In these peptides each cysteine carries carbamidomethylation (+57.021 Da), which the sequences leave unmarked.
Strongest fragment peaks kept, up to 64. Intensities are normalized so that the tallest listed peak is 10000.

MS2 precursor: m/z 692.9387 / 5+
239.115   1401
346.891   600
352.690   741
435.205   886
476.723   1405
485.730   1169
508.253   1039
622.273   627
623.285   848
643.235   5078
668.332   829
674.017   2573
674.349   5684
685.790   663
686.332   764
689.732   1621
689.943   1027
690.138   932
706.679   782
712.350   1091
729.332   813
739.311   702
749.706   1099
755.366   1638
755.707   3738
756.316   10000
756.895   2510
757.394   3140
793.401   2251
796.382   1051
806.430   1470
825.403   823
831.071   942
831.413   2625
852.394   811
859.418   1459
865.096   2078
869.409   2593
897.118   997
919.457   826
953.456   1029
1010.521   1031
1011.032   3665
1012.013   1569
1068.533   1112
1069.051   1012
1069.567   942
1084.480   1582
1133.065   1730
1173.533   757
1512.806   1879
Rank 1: THSDSDILTNIEDPSSHVPEFSSSSKTSTVKK (very likely, 90%)
Monoisotopic mass: 3459.6642 Da
Precursor error: -2.0 ppm
Share of listed intensity explained: 58%
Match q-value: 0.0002
Residues whose order the peaks leave open: T1-H2, S3-D6, P14-H17, P19-K32
Identified fragments:
756.316  b7
674.349  y19(3+) M+1
643.235  b6
755.707  y21(3+) M+1
757.394  y14(2+) M+1
869.409  b8
674.017  y19(3+)
756.895  y14(2+)
1512.806  y14
755.366  y21(3+)
1084.480  b10
806.430  y15(2+)
476.723  b9-H2O(2+)
239.115  b2
485.730  b9(2+)
712.350  y20(3+)
508.253  internal-PSSHV
1010.521  y19(2+)
831.071  y23(3+)
435.205  b8(2+)

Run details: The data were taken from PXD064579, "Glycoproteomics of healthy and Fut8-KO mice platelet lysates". Taxonomy: Mus musculus. The study checks by N-glycoproteomics whether knocking out Fut8, the enzyme that adds core fucose, removes core fucosylation from mouse platelet proteins. Platelet lysates from healthy wild-type mice (n = 3) and Fut8 knockout mice (n = 3) were compared. The sample: material: platelet lysate; extract: HILIC glycopeptide enrichment of tryptic peptides. The proteins had been digested by trypsin. Precursors were fragmented using HCD; instrument: Orbitrap Exploris 480.